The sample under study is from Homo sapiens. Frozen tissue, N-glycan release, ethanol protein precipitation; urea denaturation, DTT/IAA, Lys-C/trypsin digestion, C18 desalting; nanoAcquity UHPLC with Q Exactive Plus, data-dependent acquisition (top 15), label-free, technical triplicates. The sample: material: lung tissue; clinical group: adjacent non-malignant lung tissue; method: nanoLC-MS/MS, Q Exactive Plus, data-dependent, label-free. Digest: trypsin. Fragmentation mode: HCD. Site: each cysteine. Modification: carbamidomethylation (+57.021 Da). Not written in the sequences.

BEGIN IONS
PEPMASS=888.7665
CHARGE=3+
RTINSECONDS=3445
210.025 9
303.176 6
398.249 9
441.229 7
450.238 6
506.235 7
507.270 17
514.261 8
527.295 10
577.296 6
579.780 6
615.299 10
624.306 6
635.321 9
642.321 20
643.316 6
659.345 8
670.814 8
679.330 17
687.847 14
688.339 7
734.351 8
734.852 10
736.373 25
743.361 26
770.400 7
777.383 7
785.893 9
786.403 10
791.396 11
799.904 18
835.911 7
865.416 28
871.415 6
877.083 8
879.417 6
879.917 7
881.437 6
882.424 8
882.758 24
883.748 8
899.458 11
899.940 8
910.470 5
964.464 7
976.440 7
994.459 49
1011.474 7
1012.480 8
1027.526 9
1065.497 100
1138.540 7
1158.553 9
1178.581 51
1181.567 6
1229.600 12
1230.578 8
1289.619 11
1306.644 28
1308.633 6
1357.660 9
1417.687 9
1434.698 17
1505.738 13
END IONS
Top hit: RLQEDKEQMAQQLAEETQGFQR as its M+1 isotope (0.90)
Modified residues: none
Chemical formula: C110H179N35O40S
Theoretical neutral mass: 2662.2769 Da
Species: Homo sapiens
Order taken from the database: R1-Q3, K6-E7, Q21-R22
Fragment assignments: 1065.497 (y9); 1178.581 (y10); 994.459 (y8); 1306.644 (y11); 865.416 (y7); 743.361 (b12++); 736.373 (y6); 882.758 (precursor-NH3+++); 642.321 (b5); 799.904 (b13++); 507.270 (y4); 1434.698 (y12); 679.330 (b11++); 1505.738 (y13); 1229.600 (b10); 791.396 (b13-NH3++); 899.458 (b7); 1289.619 (y11-NH3); 734.852 (b12-NH3++); 615.299 (b10++); 527.295 (b4); 635.321 (y5); 1357.660 (b11); 1027.526 (b8); 1417.687 (y12-NH3); 1158.553 (b9); 398.249 (b3); 734.351 (b12-H2O++); 670.814 (b11-NH3++); 899.940 (b15++); 514.261 (b8++); 882.424 (precursor-H2O+++); 964.464 (b16++); 1011.474 (y17++); 441.229 (b7-H2O++); 976.440 (y8-H2O); 579.780 (b9++); 881.437 (b7-H2O); 624.306 (b5-H2O); 303.176 (y2); 450.238 (y3)